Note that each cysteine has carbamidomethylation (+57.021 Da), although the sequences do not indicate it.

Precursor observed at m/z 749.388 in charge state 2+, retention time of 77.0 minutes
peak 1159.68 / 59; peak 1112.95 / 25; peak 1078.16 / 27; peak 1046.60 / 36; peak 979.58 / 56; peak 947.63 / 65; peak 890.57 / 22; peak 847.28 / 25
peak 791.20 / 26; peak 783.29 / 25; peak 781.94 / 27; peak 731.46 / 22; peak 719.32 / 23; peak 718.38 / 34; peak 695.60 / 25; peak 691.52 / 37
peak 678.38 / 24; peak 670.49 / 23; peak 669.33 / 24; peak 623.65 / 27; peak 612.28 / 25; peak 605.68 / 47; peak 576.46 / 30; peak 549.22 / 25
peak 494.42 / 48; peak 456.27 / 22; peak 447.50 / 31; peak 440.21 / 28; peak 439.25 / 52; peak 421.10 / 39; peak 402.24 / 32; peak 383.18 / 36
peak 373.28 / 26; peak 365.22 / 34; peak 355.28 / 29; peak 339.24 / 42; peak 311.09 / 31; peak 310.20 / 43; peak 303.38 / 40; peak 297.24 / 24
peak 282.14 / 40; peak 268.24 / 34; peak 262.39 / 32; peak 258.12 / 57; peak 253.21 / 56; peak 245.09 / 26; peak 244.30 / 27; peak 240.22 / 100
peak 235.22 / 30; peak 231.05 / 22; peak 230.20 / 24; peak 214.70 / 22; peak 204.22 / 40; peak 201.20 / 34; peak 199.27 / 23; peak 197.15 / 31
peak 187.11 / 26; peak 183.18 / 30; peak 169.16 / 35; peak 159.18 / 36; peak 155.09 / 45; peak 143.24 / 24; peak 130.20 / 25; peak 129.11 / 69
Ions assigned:
| m/z | ion |
|---|---|
| 204.22 | y2+ +GK |
| 691.52 | y6+ |
| 890.57 | y8+ +AQ |
| 947.63 | y9+ +G |
| 1046.60 | y10+ +V |
| 1159.68 | y11+ +I |
| 155.09 | b2+ +PG |
| 268.24 | b3+ +I |
| 339.24 | b4+ +A |
| 129.11 | y1-H2O+ |
| 187.11 | y2-NH3+ |
| 240.22 | a3+ |
| 159.18 | imm W |
Plausible peptides:
1) PGIAIVGAQWGDEGK	almost certain, 99%
Modified residues: none | Molecular formula: C67H104N18O21 | Theoretical neutral mass: 1496.7623 Da | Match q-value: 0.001 | Precursor neutral mass: 1496.761 Da | Order taken from the database: P1-G2, A8-Q9, W10-E13, G14-K15

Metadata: Proteolysis: trypsin. Which fragmentation method? HCD. Fragment masses are of low resolution, good to about 0.5 m/z.